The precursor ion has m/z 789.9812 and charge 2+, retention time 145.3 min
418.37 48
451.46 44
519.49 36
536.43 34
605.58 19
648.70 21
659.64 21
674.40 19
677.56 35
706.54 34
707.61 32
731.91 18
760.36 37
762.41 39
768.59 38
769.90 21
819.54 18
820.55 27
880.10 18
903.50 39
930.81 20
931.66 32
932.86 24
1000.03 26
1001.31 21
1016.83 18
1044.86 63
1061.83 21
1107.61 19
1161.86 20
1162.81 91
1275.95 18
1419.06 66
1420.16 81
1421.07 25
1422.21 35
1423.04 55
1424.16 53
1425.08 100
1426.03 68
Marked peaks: {"b(1)": 418.37, "b(2)": 519.49, "y(4)": 536.43, "y(6)": 706.54, "y(7)": 819.54, "b(6)": 930.81, "y(10)": 1161.86}
Call: (tmtpro)-ITQLLGLPTYR, probability 90%
Modified residues: a TMTpro tag on the N-terminus
Calculated monoisotopic mass: 1577.9466 Da
Precursor mass error: +0.8 ppm
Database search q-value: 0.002
Source protein: Tubulin-specific chaperone D (TBCD, Q9BTW9)
Position in protein: 969-979
Taxon: Homo sapiens
Observed mass: 1577.948 Da
Residues whose order the peaks leave open: Q3-L4, P8-R11

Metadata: The sample comes from Homo sapiens. Experimental condition: strain: HEK293T; material: cell lysate, soluble fraction after heating; treatment: thermal gradient 42-62 °C (PISA). The protease here was trypsin. Instrument: Orbitrap Eclipse (fragmentation by CID). Low-resolution MS/MS; allow 0.5 m/z on fragment masses.